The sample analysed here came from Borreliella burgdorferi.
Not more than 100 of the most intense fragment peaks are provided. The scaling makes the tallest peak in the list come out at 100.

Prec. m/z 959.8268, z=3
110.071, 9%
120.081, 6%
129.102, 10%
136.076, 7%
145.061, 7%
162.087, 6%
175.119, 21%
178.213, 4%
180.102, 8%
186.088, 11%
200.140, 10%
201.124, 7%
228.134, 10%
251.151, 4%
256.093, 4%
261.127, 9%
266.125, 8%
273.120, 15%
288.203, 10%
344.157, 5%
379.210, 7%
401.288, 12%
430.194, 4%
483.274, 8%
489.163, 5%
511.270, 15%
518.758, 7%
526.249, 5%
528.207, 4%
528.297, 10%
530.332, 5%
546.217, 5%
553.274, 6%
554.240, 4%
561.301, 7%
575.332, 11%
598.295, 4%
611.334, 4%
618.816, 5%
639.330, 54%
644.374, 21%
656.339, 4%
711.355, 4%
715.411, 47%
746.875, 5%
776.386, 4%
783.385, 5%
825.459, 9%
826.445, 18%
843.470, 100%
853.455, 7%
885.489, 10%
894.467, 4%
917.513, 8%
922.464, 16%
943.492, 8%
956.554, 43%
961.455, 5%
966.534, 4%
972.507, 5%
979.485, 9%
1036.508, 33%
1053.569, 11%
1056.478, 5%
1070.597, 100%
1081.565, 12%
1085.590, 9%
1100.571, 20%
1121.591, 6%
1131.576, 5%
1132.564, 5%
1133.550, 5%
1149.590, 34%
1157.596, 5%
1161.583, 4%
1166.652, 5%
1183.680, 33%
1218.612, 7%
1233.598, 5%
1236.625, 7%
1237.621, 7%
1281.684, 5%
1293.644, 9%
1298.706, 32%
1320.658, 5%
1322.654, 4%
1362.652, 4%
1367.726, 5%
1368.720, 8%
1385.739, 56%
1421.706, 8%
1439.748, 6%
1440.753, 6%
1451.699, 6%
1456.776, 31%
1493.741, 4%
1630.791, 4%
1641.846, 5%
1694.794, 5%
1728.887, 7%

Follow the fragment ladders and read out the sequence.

A precursor at m/z 959.8268 with charge 3+ means a neutral mass of 2876.459 Da.

From a start of water plus a proton (19.018), the y ions read from the C-terminal end:
y1 175.119: +156.101 = R
y2 288.203: +113.084 = L/I
y3 401.288: +113.085 = L/I
y4 530.332: +129.044 = E
y5 644.374: +114.042 = N
y6 715.411: +71.037 = A
y7 843.470: +128.059 = Q
y8 956.554: +113.084 = L/I
y9 1070.597: +114.043 = N
y10 1183.680: +113.083 = L/I
y11 1298.706: +115.026 = D
y12 1385.739: +87.033 = S
y13 1456.776: +71.037 = A
y15 1641.846: +185.070 = a mass that would fit A + N, or G + Q
y16 1728.887: +87.041 = S
From the end of the y ladder to the whole peptide (MH+): 1148.58 = an unresolved gap

b-ion series, N-terminus onward, starting at 1.007 (a proton):
b2 261.127: +260.120 = a mass that would fit L/I + M(+15.99), or P + Y
b4 511.270: +250.143 = a mass that would fit H + L/I
b5 639.330: +128.060 = Q
b7 922.464: +283.134 = a mass that would fit P + W
b8 979.485: +57.021 = G
b9 1036.508: +57.023 = G
b10 1149.590: +113.082 = L/I
b11 1236.625: +87.035 = S
b12 1293.644: +57.019 = G
b13 1421.706: +128.062 = Q
b ion 1694.794: +273.088 = an unresolved gap

Combined: <260.120><250.143>Q<283.134>GGLSGQASDLNLQANELLR. These steps give only the mass of each gap. L = Leu or Ile.

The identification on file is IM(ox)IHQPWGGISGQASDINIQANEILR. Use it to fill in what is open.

260.120: IM(ox), 260.119 by calculation
250.143: IH, 250.143 by calculation
283.134: PW, 283.132 by calculation
Total: 2876.460 Da calculated, 2876.459 Da from the precursor.

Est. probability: 99%
Fragment ions: y1 175.12, y2 288.20, y3 401.29, y4 530.33, y5 644.37, y6 715.41, y7 843.47, y8 956.55, y9 1070.60, y10 1183.68, y11 1298.71, y12 1385.74, y13 1456.78, y15 1641.85, y16 1728.89, b2 261.13, b4 511.27, b5 639.33, b7 922.46, b8 979.49, b9 1036.51, b9(2+) 518.76, b10 1149.59, b11 1236.63, b11(2+) 618.82, b12 1293.64, b13 1421.71, b13(2+) 711.36, b14(2+) 746.88, b16 1694.79, y7-18 825.46, y7-17 826.45, y9-17 1053.57, y10-17 1166.65, y11-17 1281.68, y12-18 1367.73, y12-17 1368.72, y13-17 1439.75, b5-64 575.33, b9-64 972.51, b10-64 1085.59, b10-18 1131.58, b10-17 1132.56, b11-18 1218.61, b16-64 1630.79, a4 483.27, a5 611.33, a7 894.47, a10 1121.59, int(SG) 145.06, int(GQ) 186.09, int(IN-28) 200.14, int(IS) 201.12, int(IN) 228.13, int(IH) 251.15, int(HQ) 266.13, int(SGQ) 273.12, int(SGQA) 344.16, int(IHQ) 379.21, int(SDIN) 430.19, int(M(ox)IHQ) 526.25, int(PWGGIS) 598.30, imm(H) 110.07, b10-17 isotope 1133.55, b11 isotope 1237.62, y13-17 isotope 1440.75